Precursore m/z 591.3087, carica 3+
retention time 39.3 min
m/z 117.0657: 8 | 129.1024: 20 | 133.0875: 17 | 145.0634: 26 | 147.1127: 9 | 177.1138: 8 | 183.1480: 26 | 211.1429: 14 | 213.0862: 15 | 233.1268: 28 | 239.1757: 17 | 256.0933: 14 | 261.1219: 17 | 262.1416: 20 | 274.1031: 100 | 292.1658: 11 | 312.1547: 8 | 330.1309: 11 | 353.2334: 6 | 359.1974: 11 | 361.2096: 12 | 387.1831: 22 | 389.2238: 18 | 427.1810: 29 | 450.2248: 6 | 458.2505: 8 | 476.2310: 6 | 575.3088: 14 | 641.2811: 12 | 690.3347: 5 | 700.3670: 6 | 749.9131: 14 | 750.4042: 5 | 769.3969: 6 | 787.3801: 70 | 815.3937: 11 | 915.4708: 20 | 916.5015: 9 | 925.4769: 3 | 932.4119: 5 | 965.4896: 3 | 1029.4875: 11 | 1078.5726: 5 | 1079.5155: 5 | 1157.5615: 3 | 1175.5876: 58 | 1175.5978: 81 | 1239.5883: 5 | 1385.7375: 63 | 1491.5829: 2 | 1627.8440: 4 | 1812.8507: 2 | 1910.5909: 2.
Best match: SGEIPIPYKPDVDVDK 0.99
PTMs: none; Precursor error: +0.2 ppm; Matched intensity: 77%; Bond coverage: 12 of 15; Neutral mass: 1770.904 Da; Order not shown by the fragments: S1-G2, P5-I6, P7-Y8
Peaks accounted for:
m/z 117.0657: 8 = a2 | 129.1024: 20 = y1-H2O | 133.0875: 17 = none | 145.0634: 26 = b2 | 147.1127: 9 = y1 | 177.1138: 8 = none | 183.1480: 26 = int IP-CO | 211.1429: 14 = int IP | 213.0862: 15 = int PD | 233.1268: 28 = int PY-CO | 239.1757: 17 = none | 256.0933: 14 = b3-H2O | 261.1219: 17 = int PY | 262.1416: 20 = y2 | 274.1031: 100 = b3 | 292.1658: 11 = int YK | 312.1547: 8 = int PDV | 330.1309: 11 = int DVD | 353.2334: 6 = none | 359.1974: 11 = none | 361.2096: 12 = y3 | 387.1831: 22 = b4 | 389.2238: 18 = none | 427.1810: 29 = int PDVD | 450.2248: 6 = none | 458.2505: 8 = y8²⁺ | 476.2310: 6 = y4 | 575.3088: 14 = y5 | 641.2811: 12 = int PDVDVD | 690.3347: 5 = y6 | 700.3670: 6 = int PYKPDV | 749.9131: 14 = y13²⁺ | 750.4042: 5 = none | 769.3969: 6 = none | 787.3801: 70 = y7 | 815.3937: 11 = none | 915.4708: 20 = y8 | 916.5015: 9 = none | 925.4769: 3 = none | 932.4119: 5 = none | 965.4896: 3 = none | 1029.4875: 11 = none | 1078.5726: 5 = none | 1079.5155: 5 = none | 1157.5615: 3 = y10-H2O | 1175.5876: 58 = none | 1175.5978: 81 = y10 | 1239.5883: 5 = none | 1385.7375: 63 = y12 | 1491.5829: 2 = none | 1627.8440: 4 = y14 | 1812.8507: 2 = none | 1910.5909: 2 = none.

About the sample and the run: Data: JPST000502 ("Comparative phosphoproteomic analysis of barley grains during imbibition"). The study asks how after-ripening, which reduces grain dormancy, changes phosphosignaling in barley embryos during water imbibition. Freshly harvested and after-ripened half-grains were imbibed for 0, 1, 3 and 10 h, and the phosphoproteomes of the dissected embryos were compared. Conditions of this sample: organism: Hordeum vulgare; strain: Golden Promise; material: embryo; extract: phosphopeptide enrichment (HAMMOC, titania). Proteolysis: trypsin. The mass spectrometer used for acquisition was TripleTOF 5600.